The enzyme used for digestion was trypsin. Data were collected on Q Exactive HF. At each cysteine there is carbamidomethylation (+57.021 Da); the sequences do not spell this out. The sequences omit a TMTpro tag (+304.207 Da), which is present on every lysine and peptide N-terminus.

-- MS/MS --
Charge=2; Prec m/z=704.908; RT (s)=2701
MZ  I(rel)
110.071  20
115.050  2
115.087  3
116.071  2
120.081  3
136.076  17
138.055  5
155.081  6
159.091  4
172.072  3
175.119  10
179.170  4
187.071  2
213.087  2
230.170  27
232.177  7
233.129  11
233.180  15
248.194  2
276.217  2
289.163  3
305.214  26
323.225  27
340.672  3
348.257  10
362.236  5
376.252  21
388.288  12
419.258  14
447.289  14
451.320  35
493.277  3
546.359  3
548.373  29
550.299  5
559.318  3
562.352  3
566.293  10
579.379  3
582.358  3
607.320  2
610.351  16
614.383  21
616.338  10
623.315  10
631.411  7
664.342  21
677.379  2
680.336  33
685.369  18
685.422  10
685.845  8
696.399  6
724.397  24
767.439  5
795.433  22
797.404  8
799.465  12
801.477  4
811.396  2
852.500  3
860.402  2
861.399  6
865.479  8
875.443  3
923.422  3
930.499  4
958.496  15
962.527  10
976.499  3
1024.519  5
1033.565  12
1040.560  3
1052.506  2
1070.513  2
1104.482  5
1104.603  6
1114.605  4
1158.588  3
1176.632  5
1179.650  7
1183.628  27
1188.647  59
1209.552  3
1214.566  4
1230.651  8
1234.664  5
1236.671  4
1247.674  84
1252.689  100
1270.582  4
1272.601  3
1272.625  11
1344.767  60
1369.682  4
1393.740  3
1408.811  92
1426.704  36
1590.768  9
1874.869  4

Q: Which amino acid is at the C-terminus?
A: Lysine, symbol K.

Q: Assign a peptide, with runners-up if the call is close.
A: {"AAYNAYK": 0.99}

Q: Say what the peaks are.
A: 1408.811 precursor | 451.320 y1 | 305.214 cleaved tag | 724.397 b4 | 795.433 b5 | 376.252 b1 | 614.383 y2 | 136.076 Y immonium | 610.351 b3 | 958.496 b6 | 447.289 b2 | 799.465 y4 | 1033.565 y6 | 962.527 y5 | 348.257 a1 | 685.422 y3 | 696.399 precursor-NH3++ | 767.439 a5 | 930.499 a6 | 582.358 a3

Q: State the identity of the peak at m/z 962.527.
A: The peak at m/z 962.527 is the ion y5, which here means the last 5 residues (YNAYK), charge 1+.

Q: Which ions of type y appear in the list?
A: y1, y2, y3, y4, y5 and y6.

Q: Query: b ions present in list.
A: b1, b2, b3, b4, b5 and b6.

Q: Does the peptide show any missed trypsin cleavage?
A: Count: 0.